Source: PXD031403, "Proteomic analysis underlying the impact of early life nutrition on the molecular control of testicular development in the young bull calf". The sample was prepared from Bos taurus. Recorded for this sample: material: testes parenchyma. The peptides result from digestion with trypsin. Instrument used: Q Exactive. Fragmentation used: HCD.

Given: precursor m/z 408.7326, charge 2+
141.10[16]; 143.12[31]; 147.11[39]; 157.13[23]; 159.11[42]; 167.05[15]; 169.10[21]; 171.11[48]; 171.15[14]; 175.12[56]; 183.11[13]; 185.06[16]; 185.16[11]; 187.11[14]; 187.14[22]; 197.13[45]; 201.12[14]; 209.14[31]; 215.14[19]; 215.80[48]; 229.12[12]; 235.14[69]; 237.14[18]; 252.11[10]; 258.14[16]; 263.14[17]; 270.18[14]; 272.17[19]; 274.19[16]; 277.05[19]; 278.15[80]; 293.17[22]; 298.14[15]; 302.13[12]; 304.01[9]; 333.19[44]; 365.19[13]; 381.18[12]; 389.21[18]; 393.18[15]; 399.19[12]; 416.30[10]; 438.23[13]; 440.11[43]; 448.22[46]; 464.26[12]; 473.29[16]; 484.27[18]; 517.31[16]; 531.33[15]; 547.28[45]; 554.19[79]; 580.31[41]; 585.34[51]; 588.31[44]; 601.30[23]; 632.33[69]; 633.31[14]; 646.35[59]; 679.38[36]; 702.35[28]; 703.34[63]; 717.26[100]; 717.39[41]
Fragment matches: 175.12: y1, 333.19: y3, 448.22: y4, 547.28: y5, 646.35: y6, 717.39: y7, 171.11: b2, 270.18: b3, 143.12: a2
Sequence: VAVVDGTR
Conf.: 99%
Modifications: none | Calculated mass: 815.4501 Da | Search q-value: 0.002 | Organism: Bos taurus | Measured neutral mass: 815.451 Da